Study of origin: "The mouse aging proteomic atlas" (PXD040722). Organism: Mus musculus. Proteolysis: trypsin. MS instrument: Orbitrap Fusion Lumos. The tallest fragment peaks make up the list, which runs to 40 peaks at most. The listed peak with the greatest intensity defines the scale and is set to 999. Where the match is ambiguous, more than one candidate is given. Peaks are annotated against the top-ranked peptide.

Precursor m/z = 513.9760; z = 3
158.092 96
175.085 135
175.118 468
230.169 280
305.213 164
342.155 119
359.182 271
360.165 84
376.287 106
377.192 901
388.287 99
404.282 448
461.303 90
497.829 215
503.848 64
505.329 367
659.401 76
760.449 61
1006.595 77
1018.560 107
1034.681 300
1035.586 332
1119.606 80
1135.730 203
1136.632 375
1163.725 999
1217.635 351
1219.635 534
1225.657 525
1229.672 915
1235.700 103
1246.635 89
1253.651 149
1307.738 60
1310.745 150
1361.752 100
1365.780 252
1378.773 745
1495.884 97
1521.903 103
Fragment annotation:
- 175.118: y1 +R
- 377.192: y2 +W(+15.99)
- 1035.586: y5 +PK(+304.21)E
- 1136.632: y6 +T
- 404.282: b1 +(+304.21)-V
- 505.329: b2 +T
- 1034.681: b4 +PK(+304.21)
- 1163.725: b5 +E
- 158.092: y1-NH3
- 359.182: y2-H2O
- 360.165: y2-NH3
- 1018.560: y5-NH3
- 1119.606: y6-NH3
- 376.287: a1
- 1135.730: a5
- 659.401: int(PK(+304.21)E)
- 760.449: int(TPK(+304.21)E)
- 305.213: whole tag
Proposed peptide: (+304.21)-VTPK(+304.21)EW(+15.99)R (0.90)
Modified residues: a TMTpro tag on the N-terminus, a TMTpro tag on K4 and oxidation on W6
Chemical formula: C58[13C]14H116N14[15N]4O18
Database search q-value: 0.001
Protein match: Cytochrome c oxidase subunit 7B, mitochondrial (Cox7b, P56393)
Protein positions: 72-78
Species: Mus musculus
Measured neutral mass: 1538.906 Da
Order taken from the database: P3-K4